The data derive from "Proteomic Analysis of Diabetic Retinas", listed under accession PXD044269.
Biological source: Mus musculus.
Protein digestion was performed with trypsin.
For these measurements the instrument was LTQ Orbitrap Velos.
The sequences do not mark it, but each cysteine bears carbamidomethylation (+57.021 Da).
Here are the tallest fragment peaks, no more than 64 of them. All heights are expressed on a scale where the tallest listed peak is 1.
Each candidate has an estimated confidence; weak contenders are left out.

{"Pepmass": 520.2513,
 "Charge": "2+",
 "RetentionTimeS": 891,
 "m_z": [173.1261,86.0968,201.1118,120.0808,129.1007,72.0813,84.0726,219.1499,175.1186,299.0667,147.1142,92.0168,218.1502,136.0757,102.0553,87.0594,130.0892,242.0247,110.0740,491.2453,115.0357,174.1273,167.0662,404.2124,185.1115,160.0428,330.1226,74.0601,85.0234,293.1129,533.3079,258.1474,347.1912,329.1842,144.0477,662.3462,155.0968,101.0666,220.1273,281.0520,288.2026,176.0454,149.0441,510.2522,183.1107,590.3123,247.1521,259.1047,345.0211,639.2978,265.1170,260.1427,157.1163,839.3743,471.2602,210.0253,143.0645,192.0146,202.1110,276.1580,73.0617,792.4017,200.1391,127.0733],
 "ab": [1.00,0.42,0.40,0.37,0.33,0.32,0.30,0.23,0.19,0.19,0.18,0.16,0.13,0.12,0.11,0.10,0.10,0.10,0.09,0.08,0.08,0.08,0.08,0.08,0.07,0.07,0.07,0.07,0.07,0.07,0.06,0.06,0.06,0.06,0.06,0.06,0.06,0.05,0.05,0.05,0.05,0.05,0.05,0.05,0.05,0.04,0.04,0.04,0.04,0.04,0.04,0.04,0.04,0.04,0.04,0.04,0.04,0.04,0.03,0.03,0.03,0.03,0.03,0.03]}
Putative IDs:
- SLAEEYEAK (0.99)
Mass error: +1.0 ppm | Backbone bonds with an ion: 6 of 8 | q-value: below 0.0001 | From protein: Cone cGMP-specific 3',5'-cyclic phosphodiesterase subunit alpha' (Pde6c, Q91ZQ1) | Position in protein: 814-822 | Taxon: Mus musculus
Fragment matches:
mz,ion
173.1261,a2
86.0968,L/I immonium
129.1007,y1-H2O
147.1142,y1
218.1502,y2
136.0757,Y immonium
102.0553,E immonium
174.1273,a2 13C
347.1912,y3
329.1842,y3-H2O
510.2522,y4
183.1107,b2-H2O
639.2978,y5
839.3743,y7
200.1391,y2-H2O